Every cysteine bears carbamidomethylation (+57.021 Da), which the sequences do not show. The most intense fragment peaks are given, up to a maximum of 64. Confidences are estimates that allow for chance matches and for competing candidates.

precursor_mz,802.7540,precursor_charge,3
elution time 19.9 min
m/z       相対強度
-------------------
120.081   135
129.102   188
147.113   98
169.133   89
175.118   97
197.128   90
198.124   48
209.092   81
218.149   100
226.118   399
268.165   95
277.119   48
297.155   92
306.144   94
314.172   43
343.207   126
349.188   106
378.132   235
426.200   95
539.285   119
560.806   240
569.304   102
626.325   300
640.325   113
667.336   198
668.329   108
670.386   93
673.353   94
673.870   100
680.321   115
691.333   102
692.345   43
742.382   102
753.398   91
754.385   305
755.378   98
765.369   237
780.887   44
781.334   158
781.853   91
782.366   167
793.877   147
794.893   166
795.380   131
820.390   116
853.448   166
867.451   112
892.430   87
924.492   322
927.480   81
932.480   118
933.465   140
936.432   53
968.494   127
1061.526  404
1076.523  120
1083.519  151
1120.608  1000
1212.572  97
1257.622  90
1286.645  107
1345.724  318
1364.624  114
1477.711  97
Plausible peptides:
1. EPPAPAQQ(deam)LQPQPVAVQGPEPAR	moderate
2. EPPAPAQ(deam)QLQPQPVAVQGPEPAR	very weak
3. EPPAPAQQLQ(deam)PQPVAVQGPEPAR	very weak
Taxon: Homo sapiens
Precursor neutral mass: 2405.240 Da
Interpreted peaks under the best match: y1 +R = 175.118, y3 +PA = 343.207, y5 +PE = 569.304, y6 +G = 626.325, y7 +Q = 754.385, y8 +V = 853.448, y9 +A = 924.492, y11 +PV = 1120.608, y11++ = 560.806, y13 +PQ = 1345.724, y13++ = 673.353, b7 = 691.333, b8 +Q(deam) = 820.390, b9 +L = 933.465, b10 +Q = 1061.526, b12 +PQ = 1286.645, b2-H2O = 209.092, b3-H2O = 306.144, internal-PV-CO = 169.133, internal-PV = 197.128, internal-QP-CO = 198.124, internal-QP = 226.118, internal-PVA = 268.165, internal-PAQ = 297.155, internal-PAQQ(deam) = 426.200, internal-PAQQ(deam)L = 539.285, internal-PAQQ(deam)LQ = 667.336

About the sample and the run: Sample origin: Homo sapiens. Recorded for this sample: run type: fraction series; strain: HEK293; material: cells; fraction: 07. The digesting enzyme was trypsin. The peptide ions were fragmented by HCD.